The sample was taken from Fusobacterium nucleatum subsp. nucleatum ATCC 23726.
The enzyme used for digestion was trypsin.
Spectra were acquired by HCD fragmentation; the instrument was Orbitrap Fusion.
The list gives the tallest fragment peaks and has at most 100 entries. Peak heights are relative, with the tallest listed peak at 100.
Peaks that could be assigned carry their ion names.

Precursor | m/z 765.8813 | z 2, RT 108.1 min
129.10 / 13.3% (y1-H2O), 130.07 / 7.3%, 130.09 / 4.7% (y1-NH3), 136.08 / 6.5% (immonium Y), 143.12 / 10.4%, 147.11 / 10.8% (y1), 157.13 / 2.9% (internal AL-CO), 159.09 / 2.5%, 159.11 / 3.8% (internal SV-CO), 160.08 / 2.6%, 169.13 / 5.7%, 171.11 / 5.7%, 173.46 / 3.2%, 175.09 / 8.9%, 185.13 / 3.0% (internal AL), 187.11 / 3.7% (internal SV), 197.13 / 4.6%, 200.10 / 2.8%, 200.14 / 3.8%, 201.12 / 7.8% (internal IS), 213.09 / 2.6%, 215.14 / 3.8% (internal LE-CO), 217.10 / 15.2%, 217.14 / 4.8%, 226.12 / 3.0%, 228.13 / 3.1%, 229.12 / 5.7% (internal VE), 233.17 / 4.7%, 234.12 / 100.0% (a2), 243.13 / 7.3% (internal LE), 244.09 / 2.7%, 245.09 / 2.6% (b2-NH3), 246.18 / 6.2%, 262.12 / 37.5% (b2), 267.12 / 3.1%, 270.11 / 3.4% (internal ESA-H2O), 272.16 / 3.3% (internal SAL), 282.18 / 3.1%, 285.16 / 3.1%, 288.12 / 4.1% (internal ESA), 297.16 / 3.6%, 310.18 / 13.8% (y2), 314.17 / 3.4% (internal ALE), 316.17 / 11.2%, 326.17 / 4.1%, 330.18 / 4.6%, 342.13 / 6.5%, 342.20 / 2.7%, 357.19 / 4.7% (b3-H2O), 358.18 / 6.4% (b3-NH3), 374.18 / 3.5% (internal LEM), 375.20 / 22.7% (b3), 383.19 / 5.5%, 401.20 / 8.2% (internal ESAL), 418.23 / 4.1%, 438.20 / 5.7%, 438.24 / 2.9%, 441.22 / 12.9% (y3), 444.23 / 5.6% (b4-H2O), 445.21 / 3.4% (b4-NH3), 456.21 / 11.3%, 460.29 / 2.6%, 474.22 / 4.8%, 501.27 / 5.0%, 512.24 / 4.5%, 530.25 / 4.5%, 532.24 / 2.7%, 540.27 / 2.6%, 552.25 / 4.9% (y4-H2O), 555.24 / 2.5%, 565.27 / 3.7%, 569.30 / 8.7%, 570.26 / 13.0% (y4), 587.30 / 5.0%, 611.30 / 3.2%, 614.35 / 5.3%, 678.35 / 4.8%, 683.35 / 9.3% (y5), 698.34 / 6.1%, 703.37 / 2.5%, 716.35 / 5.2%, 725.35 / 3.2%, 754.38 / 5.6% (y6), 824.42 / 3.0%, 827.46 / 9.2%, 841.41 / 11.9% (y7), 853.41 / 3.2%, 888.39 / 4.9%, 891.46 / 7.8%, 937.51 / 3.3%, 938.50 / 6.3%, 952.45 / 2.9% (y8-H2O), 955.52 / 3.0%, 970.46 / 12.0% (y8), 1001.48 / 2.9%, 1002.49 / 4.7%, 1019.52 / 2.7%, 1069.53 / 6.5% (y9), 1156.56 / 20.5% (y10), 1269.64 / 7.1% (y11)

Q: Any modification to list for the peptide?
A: No, none to report.

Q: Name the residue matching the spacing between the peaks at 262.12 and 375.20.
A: The gap comes to 113.08. The residue that fits is leucine or isoleucine (L/I), residue mass 113.08.

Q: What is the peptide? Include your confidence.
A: NFISVESALEMYK
Confidence in the match: 99%

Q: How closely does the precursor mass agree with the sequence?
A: Using the theoretical m/z of 765.8791, one obtains an error of +2.9 ppm.

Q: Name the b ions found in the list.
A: b2 and b3.

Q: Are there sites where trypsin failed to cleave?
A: None.